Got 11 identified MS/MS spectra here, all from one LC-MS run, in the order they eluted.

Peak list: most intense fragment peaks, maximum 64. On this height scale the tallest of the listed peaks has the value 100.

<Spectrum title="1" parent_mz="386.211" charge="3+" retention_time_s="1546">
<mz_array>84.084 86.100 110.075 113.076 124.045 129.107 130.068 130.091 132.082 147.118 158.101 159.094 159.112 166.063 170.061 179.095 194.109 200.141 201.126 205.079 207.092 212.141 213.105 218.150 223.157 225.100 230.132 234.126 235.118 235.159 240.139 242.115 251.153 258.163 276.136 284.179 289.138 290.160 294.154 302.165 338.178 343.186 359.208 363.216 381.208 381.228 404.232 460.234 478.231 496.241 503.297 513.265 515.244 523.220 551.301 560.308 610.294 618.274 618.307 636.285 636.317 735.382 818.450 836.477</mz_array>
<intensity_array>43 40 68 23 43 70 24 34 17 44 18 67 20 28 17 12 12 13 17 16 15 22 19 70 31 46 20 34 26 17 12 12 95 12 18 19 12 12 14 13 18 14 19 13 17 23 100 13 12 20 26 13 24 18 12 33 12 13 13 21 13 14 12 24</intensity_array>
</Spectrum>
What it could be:
- LHSTGTGVWAK (confidence 99%)
Fragment annotation:
159.094  Imm-W
200.141  y2-H2O
201.126  y2-NH3
218.150  y2
223.157  a2
251.153  b2
338.178  b3
404.232  y3
503.297  y4
513.265  y10-H2O++
560.308  y5
636.317  b7-H2O
735.382  b8-H2O

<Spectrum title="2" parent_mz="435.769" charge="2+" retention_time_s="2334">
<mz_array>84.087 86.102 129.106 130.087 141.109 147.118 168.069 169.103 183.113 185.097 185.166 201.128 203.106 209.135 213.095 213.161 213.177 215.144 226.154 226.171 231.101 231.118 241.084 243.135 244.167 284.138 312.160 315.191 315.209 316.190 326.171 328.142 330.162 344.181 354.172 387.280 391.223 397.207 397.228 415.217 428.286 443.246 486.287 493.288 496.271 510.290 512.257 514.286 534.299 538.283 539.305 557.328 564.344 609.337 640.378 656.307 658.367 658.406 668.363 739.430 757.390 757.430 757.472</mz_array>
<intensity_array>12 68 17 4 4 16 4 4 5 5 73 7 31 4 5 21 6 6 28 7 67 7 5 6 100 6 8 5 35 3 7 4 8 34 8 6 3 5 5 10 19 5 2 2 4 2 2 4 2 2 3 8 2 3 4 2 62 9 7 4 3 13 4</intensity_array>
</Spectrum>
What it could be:
- LVTEIAPK (confidence 98%)
Protein's organism: Helicobacter pylori
Fragment annotation:
130.087  y1-NH3
185.166  a2
213.161  b2
226.154  y2-H2O
244.167  y2
326.171  internal TEI-H2O
344.181  internal TEI
415.217  internal TEIA
428.286  y4
443.246  b4
557.328  y5
640.378  y6-H2O
658.367  y6
739.430  y7-H2O

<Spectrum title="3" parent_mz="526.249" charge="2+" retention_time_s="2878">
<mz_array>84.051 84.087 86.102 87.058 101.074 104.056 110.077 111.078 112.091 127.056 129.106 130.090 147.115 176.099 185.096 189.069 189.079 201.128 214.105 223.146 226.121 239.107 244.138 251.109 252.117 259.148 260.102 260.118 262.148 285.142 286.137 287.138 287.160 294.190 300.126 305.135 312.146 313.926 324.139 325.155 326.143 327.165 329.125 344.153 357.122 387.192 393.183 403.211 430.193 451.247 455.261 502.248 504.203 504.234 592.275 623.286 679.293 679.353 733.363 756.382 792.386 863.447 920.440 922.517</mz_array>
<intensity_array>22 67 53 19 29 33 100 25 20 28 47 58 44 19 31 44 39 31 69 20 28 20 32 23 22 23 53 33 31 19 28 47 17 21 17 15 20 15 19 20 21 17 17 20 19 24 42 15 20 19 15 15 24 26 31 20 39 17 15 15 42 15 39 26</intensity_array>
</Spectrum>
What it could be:
- MGALSAQMDK (confidence 99%)
Fragment annotation:
147.115  y1
189.069  b2
260.102  b3
393.183  y3
504.203  y4-NH3
592.275  y5
792.386  y7
920.440  y9

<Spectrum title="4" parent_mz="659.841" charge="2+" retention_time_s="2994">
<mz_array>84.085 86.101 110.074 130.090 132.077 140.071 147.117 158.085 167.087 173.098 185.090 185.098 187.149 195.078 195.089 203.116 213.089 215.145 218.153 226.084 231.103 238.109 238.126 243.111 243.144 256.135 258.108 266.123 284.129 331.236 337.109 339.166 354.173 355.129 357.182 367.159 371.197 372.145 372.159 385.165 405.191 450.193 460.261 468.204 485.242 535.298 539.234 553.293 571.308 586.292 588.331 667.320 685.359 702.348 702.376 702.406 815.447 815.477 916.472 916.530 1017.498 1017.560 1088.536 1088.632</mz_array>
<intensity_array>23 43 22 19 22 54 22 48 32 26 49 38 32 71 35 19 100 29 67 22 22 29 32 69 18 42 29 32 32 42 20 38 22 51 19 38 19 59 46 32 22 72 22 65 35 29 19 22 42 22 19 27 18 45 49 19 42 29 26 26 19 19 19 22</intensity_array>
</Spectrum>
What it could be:
- ETATTINQEIAK (confidence 99%)
Fragment annotation:
213.089  b2-H2O
218.153  y2
284.129  b3-H2O
331.236  y3
371.197  internal QEI
385.165  b4-H2O
571.308  y5-NH3
588.331  y5
685.359  y6-NH3
702.376  y6
815.477  y7
1017.560  y9

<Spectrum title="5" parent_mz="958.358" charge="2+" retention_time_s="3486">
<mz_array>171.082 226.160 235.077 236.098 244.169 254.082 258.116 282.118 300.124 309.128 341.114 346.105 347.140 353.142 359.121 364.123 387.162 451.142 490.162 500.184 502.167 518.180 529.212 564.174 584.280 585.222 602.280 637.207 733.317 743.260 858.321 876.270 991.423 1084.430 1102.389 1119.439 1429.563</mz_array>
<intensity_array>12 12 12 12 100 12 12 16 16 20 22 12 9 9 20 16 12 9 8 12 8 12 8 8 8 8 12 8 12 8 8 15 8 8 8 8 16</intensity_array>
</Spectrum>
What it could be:
- M(+15.99)SESQSMQEEMQDDPK (confidence 90%)
Fragment annotation:
235.077  b2
244.169  y2
300.124  b3-CH4SO
346.105  b3-H2O
347.140  internal QSM
359.121  internal QDD
364.123  b3
451.142  b4
490.162  internal MQDD
584.280  y5-H2O
602.280  y5
733.317  y6
991.423  y8
1119.439  b10-CH4SO

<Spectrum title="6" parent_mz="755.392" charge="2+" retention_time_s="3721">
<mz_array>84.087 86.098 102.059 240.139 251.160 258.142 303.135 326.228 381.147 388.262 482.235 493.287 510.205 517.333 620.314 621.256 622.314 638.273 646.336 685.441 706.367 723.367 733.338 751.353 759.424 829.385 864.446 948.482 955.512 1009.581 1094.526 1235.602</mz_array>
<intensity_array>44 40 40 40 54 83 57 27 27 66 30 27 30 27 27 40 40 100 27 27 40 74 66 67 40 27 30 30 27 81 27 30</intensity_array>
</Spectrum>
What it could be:
- KENEHIIEELQK (confidence 99%)
Fragment annotation:
86.098  Imm-L/I
240.139  b2-H2O
258.142  b2
381.147  internal NEH
388.262  y3
621.256  b5-NH3
638.273  b5
646.336  y5
751.353  b6
759.424  y6
864.446  b7
1009.581  y8
1235.602  b10

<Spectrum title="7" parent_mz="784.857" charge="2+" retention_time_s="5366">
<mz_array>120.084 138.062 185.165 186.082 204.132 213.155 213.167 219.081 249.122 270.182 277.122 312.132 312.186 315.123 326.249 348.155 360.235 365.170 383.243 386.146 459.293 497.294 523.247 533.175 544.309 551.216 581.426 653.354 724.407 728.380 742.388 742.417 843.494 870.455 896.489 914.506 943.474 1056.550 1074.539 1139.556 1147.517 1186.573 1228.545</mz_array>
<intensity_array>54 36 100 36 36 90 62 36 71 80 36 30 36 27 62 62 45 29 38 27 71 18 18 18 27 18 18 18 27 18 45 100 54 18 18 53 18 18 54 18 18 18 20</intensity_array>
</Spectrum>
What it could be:
- FEAM(+15.99)C(+57.02)ATPTLANAR (confidence 90%)
Protein's organism: Helicobacter pylori
Fragment annotation:
120.084  Imm-F
249.122  a2
277.122  b2
348.155  b3
544.309  y5
724.407  y7-H2O
742.417  y7
896.489  y9-H2O
914.506  y9
1074.539  y10

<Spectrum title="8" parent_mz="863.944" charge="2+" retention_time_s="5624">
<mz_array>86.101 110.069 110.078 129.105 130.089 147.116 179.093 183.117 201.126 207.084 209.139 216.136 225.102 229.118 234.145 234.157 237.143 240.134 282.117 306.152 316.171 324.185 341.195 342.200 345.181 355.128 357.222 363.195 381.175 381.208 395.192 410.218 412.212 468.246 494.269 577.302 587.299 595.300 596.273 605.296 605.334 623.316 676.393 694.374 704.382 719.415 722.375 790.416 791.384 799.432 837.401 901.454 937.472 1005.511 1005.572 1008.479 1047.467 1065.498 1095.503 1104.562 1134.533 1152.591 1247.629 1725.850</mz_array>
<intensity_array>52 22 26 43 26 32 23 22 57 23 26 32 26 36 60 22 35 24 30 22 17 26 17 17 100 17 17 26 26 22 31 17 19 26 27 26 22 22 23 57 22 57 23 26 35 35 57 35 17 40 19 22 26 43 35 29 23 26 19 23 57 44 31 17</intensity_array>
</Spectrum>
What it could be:
- EVLGSHVSQAGSLVESK (confidence 90%)
Protein's organism: Helicobacter pylori
Fragment annotation:
110.069  Imm-H
201.126  a2
216.136  y2-H2O
229.118  b2
234.145  y2
282.117  internal GSH
342.200  b3
345.181  y3-H2O
381.208  b4-H2O
468.246  b5-H2O
494.269  y10-H2O++
605.296  b6-H2O
623.316  b6
704.382  b7-H2O
722.375  b7
790.416  y8
799.432  y16++
901.454  y9-NH3
937.472  b9
1005.511  y10
1134.533  b12-H2O
1247.629  b13-H2O

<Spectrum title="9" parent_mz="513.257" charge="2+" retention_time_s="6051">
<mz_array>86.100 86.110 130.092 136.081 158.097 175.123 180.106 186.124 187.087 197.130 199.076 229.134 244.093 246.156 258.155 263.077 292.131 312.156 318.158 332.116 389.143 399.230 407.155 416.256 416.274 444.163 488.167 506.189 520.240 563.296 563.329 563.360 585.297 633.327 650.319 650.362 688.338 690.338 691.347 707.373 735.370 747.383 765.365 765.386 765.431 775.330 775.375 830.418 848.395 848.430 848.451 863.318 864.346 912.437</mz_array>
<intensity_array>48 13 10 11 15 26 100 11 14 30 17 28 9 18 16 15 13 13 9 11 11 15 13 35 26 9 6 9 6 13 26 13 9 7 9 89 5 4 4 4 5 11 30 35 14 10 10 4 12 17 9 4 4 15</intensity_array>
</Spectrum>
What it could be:
- LM(+15.99)DSFGIAR (confidence 99%)
Fragment annotation:
197.130  b2-CH4SO
246.156  y2
292.131  internal SFG
312.156  b3-CH4SO
399.230  y4-NH3
407.155  internal DSFG
416.256  y4
563.329  y5
633.327  y6-NH3
650.362  y6
747.383  y7-H2O
765.386  y7
848.430  y8-CH4SO

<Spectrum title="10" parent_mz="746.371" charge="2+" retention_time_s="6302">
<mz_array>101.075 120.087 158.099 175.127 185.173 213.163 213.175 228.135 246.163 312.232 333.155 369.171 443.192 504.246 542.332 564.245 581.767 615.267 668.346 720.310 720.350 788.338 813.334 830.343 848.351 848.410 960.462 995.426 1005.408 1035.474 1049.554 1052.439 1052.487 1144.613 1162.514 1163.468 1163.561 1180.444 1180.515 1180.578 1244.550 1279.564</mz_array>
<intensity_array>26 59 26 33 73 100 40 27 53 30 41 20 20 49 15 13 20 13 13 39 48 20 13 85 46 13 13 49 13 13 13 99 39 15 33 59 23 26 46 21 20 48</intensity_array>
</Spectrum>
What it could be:
- VLVQGFQSEEEAR (confidence 90%)
Protein's organism: Helicobacter pylori
Fragment annotation:
213.163  b2
312.232  b3
333.155  internal QGF
504.246  y4
581.767  y10-H2O++
615.267  y5-H2O
720.310  y6
995.426  y8
1162.514  y10-H2O
1180.515  y10

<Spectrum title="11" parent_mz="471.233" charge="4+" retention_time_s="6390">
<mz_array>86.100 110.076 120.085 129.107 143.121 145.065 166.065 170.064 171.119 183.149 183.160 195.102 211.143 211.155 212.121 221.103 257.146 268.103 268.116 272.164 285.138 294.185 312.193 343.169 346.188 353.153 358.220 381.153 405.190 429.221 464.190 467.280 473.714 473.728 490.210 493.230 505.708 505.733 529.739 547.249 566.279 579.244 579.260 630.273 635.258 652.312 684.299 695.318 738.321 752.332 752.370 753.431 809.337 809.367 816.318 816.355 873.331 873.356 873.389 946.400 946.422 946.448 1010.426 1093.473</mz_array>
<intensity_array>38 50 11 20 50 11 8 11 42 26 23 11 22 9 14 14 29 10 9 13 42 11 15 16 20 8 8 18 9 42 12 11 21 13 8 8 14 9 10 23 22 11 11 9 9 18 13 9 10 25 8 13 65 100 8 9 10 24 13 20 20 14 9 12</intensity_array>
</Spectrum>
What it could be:
- SGVGLTPLFHGGEHM(+15.99)NGR (confidence 90%)
Protein's organism: Helicobacter pylori
Fragment annotation:
346.188  y3
473.714  y9-CH4SO++
505.708  y9++
547.249  y10-CH4SO++
566.279  y5-CH4SO
579.244  y10++
630.273  y5
652.312  y12-CH4SO++
684.299  y12++
695.318  y6-CH4SO
752.332  y7-CH4SO
816.355  y7
873.356  y8
946.422  y9-CH4SO
1010.426  y9

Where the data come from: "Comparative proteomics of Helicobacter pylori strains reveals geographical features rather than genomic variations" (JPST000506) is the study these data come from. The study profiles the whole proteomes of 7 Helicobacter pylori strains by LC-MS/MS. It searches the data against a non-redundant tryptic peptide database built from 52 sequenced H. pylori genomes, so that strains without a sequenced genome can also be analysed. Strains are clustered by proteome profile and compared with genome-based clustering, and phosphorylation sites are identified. Recorded for this sample: organism: Helicobacter pylori. Proteolysis: trypsin.